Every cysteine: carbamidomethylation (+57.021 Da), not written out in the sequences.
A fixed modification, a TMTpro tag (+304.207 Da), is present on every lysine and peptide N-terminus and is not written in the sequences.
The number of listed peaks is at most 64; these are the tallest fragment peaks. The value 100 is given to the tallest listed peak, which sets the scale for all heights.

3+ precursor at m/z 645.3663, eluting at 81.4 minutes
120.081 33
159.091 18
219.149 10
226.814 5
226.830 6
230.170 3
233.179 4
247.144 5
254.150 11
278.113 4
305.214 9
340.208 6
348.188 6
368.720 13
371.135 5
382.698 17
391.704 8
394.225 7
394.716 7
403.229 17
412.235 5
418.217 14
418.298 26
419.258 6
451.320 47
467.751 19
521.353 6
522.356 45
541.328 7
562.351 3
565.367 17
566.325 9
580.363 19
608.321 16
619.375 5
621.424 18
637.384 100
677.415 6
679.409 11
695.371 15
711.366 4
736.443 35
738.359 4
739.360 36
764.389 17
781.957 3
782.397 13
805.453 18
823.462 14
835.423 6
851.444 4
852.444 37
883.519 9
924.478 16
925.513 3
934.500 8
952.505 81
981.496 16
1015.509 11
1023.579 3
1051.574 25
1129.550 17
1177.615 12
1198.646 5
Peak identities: 451.320 y1 +K; 580.363 y2 +E; 637.384 y3 +G; 883.519 y5 +FV; 418.298 b1 +L; 565.367 b2 +F; 679.409 b3 +N; 823.462 b5 +GS; 952.505 b6 +E; 1051.574 b7 +V; 1198.646 b8 +F; 562.351 y2-H2O; 619.375 y3-H2O; 805.453 b5-H2O; 934.500 b6-H2O; 1023.579 a7; 219.149 internal-VF-CO; 247.144 internal-VF; 120.081 imm F; 305.214 whole tag
Peptide candidates:
- LFNGSEVFVGEK (very strong, 99%)
Mods: only the fixed ones | Monoisotopic mass: 1933.0806 Da | Explained intensity: 45% | Species: Bdellovibrio bacteriovorus | Precursor neutral mass: 1933.077 Da
Likely interfering peptide: SSEMLYNWVAK, charge 3, m/z 646.02; its peaks: 522.356 y2; 608.321 b3; 621.424 y3; 739.360 b4; 852.444 b5; 1015.509 b6; 1129.550 b7

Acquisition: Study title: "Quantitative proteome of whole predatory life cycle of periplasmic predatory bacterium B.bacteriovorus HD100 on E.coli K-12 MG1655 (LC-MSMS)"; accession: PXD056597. The sample comes from Bdellovibrio bacteriovorus HD100. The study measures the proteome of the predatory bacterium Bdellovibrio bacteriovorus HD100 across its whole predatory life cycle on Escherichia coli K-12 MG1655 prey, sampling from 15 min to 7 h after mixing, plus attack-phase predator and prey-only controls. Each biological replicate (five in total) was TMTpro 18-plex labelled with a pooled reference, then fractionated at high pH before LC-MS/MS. The sample: strain: HD100 and K-12 MG1655; material: cell pellet; genotype: wild type; medium: Ca/HEPES buffer. Digestion was done with trypsin. The peptides were measured on Orbitrap Fusion Lumos.